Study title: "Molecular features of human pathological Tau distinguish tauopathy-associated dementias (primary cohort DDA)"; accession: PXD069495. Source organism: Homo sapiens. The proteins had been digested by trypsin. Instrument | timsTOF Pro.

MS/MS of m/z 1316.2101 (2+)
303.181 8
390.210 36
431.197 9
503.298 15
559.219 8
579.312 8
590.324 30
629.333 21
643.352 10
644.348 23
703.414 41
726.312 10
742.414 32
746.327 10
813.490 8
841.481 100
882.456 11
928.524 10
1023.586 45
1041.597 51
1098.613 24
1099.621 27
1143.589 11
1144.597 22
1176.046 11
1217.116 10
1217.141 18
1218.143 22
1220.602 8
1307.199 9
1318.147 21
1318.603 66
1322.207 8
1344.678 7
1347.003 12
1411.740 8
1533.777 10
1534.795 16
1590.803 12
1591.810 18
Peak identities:
- y3+, 303.18
- y4+, 390.21
- y5+, 503.30
- y6+, 590.32
- y7+, 703.41
- y14+, 1533.78
- y15+, 1590.80
- y22++, 1143.59
- y23++, 1217.14
- b6+, 629.33
- b7+, 742.41
- b8+, 841.48
- b9+, 928.52
- b10+, 1041.60
- b11+, 1098.61
- b10-H2O+, 1023.59
- a8+, 813.49
- p-H2O++, 1307.20
- b11+ 13C, 1099.62
- y15+ 13C, 1591.81
Rank 1: VVFGPELVSLGPEEQFTVLSLSAGR
Posterior probability: 0.99
Elemental formula: C120H191N29O37 | Calculated monoisotopic mass: 2630.3956 Da | Precursor error: +3.8 ppm | Share of listed intensity explained: 64% | Backbone bonds with an ion: 13 of 24 | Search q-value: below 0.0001 | Protein match: Major vault protein (MVP, Q14764) | Position in protein: 480-504 | Precursor neutral mass: 2630.406 Da | Stretches of unproven order: G4-E6, P12-V18, A23-R25